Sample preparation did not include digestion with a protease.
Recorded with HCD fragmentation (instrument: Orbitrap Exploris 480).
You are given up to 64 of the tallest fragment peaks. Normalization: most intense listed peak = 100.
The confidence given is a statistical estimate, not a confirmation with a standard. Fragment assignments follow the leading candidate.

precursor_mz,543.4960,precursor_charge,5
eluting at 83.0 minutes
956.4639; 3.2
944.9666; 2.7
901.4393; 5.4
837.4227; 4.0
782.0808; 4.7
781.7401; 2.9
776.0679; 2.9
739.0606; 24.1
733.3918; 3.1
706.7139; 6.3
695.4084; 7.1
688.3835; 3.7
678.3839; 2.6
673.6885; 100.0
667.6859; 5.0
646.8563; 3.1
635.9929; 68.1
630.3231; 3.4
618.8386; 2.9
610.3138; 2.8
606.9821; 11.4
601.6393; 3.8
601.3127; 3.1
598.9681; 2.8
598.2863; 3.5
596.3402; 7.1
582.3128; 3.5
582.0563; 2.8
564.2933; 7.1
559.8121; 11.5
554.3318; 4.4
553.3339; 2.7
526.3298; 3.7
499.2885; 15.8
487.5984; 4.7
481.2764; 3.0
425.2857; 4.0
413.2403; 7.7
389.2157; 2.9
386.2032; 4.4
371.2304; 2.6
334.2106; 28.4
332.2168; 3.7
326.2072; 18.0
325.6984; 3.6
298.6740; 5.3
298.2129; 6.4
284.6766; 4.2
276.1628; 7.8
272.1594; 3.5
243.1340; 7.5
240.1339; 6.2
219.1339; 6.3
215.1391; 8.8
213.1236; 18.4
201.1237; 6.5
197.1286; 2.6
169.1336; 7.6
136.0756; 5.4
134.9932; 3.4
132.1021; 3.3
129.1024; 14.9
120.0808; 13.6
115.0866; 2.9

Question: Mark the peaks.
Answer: {"132.1021": "y1", "169.1336": "internal-PV-28", "197.1286": "internal-PV", "201.1237": "internal-LS", "215.1391": "a2", "243.1340": "b2", "298.6740": "b5(2+)", "371.2304": "b3", "386.2032": "internal-EKQ", "389.2157": "y6(2+)", "481.2764": "b4-18", "487.5984": "y12(3+)", "499.2885": "b4", "559.8121": "y9(2+)", "564.2933": "y14(3+)", "596.3402": "b5", "606.9821": "y15(3+)", "635.9929": "y16(3+)", "673.6885": "y17(3+)", "678.3839": "b6-17", "695.4084": "b6", "706.7139": "y18(3+)", "739.0606": "y19(3+)", "781.7401": "y20(3+)", "782.0808": "y20(3+) isotope", "837.4227": "y14-17(2+)", "944.9666": "y16-17(2+)"}

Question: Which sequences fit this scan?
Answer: LEKQPVLSQTEARDLVERCMRVL
Match confidence: near certain, 99%

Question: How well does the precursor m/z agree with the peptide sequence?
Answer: From the calculated m/z, 543.4956, an error of +0.8 ppm follows.

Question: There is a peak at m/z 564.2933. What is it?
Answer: Peak at m/z 564.2933, assigned y14(3+): the last 14 residues (TEARDLVERCMRVL), charge 3+.

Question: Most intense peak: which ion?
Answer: The peak at m/z 673.6885 is y17(3+): the last 17 residues (LSQTEARDLVERCMRVL), charge 3+.